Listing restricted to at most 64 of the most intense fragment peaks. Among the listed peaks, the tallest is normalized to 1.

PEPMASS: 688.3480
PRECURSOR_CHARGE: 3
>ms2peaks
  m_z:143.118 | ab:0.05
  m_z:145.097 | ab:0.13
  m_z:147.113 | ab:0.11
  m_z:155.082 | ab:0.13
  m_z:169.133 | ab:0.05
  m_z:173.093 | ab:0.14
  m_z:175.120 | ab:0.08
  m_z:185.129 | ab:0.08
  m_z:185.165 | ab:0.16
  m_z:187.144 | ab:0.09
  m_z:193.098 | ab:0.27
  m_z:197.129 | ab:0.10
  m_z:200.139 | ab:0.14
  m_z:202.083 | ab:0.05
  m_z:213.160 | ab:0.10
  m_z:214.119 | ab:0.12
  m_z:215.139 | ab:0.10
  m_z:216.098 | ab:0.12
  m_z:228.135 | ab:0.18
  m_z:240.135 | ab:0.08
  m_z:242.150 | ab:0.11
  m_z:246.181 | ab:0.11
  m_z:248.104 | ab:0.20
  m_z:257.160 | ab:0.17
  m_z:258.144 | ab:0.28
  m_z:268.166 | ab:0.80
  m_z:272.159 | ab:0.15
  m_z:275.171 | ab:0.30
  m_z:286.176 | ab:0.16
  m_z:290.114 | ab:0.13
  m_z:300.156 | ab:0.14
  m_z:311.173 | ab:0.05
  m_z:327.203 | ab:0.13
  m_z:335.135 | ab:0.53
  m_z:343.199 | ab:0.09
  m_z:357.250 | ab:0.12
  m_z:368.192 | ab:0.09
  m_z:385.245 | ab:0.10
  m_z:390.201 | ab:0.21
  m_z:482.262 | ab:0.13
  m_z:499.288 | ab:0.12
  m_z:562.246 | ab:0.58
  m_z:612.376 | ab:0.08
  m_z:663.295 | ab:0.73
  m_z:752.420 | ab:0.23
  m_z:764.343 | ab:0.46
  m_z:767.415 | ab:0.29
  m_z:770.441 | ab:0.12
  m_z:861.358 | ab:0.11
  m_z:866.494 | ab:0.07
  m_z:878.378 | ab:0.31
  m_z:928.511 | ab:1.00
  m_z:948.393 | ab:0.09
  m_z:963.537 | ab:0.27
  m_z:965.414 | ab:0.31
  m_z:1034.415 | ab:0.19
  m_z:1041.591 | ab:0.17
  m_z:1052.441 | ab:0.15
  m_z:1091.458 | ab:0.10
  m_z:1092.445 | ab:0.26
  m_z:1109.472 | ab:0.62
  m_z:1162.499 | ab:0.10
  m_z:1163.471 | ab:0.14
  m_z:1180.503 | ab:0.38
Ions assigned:
145.097	a2
147.113	y1
155.082	b2-H2O
173.093	b2
185.129	int(LA)
185.165	int(LV-CO)
187.144	int(TL-CO)
197.129	int(TL-H2O)
200.139	int(NL-CO)
202.083	int(SN)
213.160	int(LV)
214.119	int(VN)
215.139	int(TL)
216.098	int(NT)
228.135	int(NL)
242.150	int(GLA)
257.160	y2-H2O
258.144	y2-NH3
268.166	b3-H2O
272.159	int(LTG)
275.171	y2
286.176	b3
327.203	int(LVN)
343.199	int(TGLA)
357.250	a4
385.245	b4
390.201	y3
482.262	b5-NH3
499.288	b5
562.246	y5
612.376	b6
663.295	y6
764.343	y7
770.441	b8
861.358	y8-NH3
866.494	b9-NH3
878.378	y8
948.393	y9-NH3
965.414	y9
1052.441	y10
1091.458	y11-H2O
1092.445	y11-NH3
1109.472	y11
1162.499	y12-H2O
1163.471	y12-NH3
1180.503	y12
Call: ATLVNLTGLAGSSNTTGDDQK
Reliability: 99%
Other candidates: none
Monoisotopic mass: 2062.0178 Da | Cleavages seen: 17 of 20 | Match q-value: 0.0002 | Protein match: Fructose-1,6-bisphosphatase (BJF96_g3034, A0A2J8F4M6) | Location: 62-82 | Protein's organism: Verticillium dahliae

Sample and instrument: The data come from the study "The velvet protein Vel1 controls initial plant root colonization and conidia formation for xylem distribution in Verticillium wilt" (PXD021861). Taxonomy: Verticillium dahliae JR2. Conditions of this sample: strain: JR2; material: mycelium; medium: potato dextrose medium; time: 72 h growth; extract: GFP-Trap affinity pull-down. Peptides were generated by digestion with trypsin. MS used: Q Exactive HF. Note that fragments of known charge are reported as if singly charged.